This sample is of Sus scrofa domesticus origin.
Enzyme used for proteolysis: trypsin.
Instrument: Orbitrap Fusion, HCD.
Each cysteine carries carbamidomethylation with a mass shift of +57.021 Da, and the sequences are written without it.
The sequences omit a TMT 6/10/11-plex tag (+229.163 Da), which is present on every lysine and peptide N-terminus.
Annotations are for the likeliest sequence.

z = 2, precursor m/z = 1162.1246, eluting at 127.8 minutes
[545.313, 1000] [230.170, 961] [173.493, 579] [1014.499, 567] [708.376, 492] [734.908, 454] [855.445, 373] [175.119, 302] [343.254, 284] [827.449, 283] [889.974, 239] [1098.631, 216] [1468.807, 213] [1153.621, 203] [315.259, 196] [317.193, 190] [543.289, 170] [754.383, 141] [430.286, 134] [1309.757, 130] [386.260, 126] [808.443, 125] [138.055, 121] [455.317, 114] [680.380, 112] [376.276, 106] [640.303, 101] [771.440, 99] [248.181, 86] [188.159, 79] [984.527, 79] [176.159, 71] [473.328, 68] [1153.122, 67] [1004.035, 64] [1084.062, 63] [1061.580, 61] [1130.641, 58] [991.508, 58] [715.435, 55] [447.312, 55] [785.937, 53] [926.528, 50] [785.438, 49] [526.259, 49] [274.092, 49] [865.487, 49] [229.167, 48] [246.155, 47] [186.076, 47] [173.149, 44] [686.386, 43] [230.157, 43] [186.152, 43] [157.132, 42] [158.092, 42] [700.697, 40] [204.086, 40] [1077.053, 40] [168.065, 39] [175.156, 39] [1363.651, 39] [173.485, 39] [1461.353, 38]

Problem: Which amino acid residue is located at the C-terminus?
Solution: Arginine, R.

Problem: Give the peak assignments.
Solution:
158.092	y1-NH3
175.119	y1
230.170	cleaved tag
246.155	y2
315.259	a1
317.193	y3
343.254	b1
430.286	b2
455.317	internal PK
526.259	y5-NH3
543.289	y5
545.313	b3
640.303	y6-NH3
680.380	a4
686.386	y10++
708.376	b4
715.435	internal PKPY
734.908	y11++
754.383	y7
785.438	b9++
785.937	b9++ 13C
808.443	y12++
827.449	a5
855.445	b5
889.974	y13++
926.528	internal PKPYPN
1004.035	b13++
1014.499	y9
1153.122	precursor-H2O++
1153.621	precursor-NH3++
1309.757	b7
1468.807	y11

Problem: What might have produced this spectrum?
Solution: LSDYFPKPYPNPEAAR
How sure: firm